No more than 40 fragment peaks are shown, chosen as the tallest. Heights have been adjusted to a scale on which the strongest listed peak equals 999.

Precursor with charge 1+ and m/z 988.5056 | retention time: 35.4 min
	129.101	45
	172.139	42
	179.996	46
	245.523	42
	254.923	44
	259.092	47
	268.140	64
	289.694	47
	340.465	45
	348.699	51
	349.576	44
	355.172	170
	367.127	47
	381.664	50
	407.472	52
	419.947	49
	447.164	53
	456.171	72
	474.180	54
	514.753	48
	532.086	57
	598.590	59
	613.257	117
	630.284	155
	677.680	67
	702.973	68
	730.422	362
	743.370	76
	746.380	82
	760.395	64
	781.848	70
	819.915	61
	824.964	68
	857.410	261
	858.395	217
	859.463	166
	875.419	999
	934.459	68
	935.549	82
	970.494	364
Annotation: 259.092 b2; 456.171 b5-H2O; 474.180 b5; 613.257 b6-NH3; 630.284 b6; 730.422 y7; 743.370 b7; 857.410 b8; 859.463 y8; 970.494 precursor-H2O
Interpretation: EESGARINI - 99%
Mods: none; Calculated monoisotopic mass: 987.4985 Da; Error: -0.2 ppm; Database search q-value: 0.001; Measured neutral mass: 987.498 Da

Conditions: The biological source of the sample is Homo sapiens. Sample details: strain: C8166; material: T cell line cells; treatment: HIV-1 IIIB infection; extract: HLA class I-bound peptides (W6/32 immunoprecipitation). No enzymatic digestion preceded the measurement of these peptides. Acquired on Orbitrap Fusion Lumos.